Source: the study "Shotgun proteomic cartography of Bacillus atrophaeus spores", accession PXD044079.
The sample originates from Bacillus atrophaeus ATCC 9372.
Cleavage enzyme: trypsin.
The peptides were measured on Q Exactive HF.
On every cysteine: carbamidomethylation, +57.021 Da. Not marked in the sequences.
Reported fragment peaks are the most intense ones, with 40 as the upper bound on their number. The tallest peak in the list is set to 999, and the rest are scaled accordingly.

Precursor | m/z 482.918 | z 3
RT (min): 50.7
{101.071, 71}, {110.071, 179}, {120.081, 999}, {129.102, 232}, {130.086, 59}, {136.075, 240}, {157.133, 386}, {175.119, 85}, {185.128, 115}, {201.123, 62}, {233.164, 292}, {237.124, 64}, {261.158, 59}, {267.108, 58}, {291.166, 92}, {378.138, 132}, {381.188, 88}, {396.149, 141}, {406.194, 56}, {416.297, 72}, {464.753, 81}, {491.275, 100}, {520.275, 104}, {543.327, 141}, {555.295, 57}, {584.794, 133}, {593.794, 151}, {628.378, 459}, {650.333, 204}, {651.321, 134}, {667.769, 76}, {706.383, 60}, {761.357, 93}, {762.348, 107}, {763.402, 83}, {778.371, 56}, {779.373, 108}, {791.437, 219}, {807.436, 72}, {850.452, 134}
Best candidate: FLEEHYPDRLK
Probability: 99%
Mods: none | Calculated monoisotopic mass: 1445.7303 Da | From protein: Ribosome biogenesis GTPase A (rbgA, A0ABM5LW78) | Location: 212-222 | Species: Bacillus atrophaeus | Order not fixed by the main ion series: P7-D8, R9-K11
Identified fragments: 110.07 (Imm-H); 120.08 (Imm-F); 129.10 (y1-H2O+); 130.09 (y1-NH3+); 136.08 (Imm-Y); 233.16 (a2+); 261.16 (b2+); 267.11 (int EH); 378.14 (int EEH-H2O); 396.15 (int EEH); 416.30 (y3+); 464.75 (y7++); 520.28 (y8-H2O++); 584.79 (y9-H2O++); 593.79 (y9++); 628.38 (y5+); 650.33 (y10++); 791.44 (y6+)